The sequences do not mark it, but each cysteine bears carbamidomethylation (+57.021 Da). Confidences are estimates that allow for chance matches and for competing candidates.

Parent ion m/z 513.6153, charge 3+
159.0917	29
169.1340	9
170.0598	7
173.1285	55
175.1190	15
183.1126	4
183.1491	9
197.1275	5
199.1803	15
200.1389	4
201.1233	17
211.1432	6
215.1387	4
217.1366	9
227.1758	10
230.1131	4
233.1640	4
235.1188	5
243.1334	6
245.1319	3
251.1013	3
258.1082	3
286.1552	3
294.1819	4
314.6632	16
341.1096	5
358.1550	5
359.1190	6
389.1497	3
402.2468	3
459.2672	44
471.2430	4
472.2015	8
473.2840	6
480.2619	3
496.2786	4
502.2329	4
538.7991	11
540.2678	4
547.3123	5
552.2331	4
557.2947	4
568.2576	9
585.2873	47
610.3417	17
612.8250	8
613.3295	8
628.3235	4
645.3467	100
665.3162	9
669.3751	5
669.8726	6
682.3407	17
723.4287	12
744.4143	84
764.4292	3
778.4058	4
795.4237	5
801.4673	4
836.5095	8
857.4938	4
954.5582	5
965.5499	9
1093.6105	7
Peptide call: ILEDNPLVWGNIR
Assignment confidence: secure, 99%
PTMs: none
Elemental formula: C70H111N19O20
Theoretical neutral mass: 1537.8253 Da
Explained intensity: 63%
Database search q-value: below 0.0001
Species: Aquifex aeolicus
Neutral mass: 1537.824 Da
Ion assignments: 159.0917 (imm W) | 175.1190 (y1+) | 183.1491 (internal PL-CO) | 199.1803 (a2+) | 211.1432 (internal PL) | 215.1387 (internal LE-CO) | 227.1758 (b2+) | 243.1334 (internal LE) | 286.1552 (internal VW) | 314.6632 (y5-NH3++) | 341.1096 (internal EDN-H2O) | 359.1190 (internal EDN) | 402.2468 (y3+) | 459.2672 (y4+) | 471.2430 (b4+) | 472.2015 (internal LEDN) | 557.2947 (a5+) | 568.2576 (b5-NH3+) | 585.2873 (b5+) | 628.3235 (y5-NH3+) | 645.3467 (y5+) | 665.3162 (b6-NH3+) | 682.3407 (b6+) | 744.4143 (y6+) | 795.4237 (b7+) | 857.4938 (y7+) | 954.5582 (y8+)

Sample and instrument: The sample originates from Aquifex aeolicus. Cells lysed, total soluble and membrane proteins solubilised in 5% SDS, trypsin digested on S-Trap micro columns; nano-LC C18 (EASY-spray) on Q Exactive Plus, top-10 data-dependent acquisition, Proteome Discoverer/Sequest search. Sample details: strain: VF5; material: cells; medium: SME mineral medium with thiosulfate under H2/CO2; time: late exponential phase; extract: total protein extract (5% SDS), S-Trap digestion. The proteins underwent trypsin digestion. Fragmented using HCD.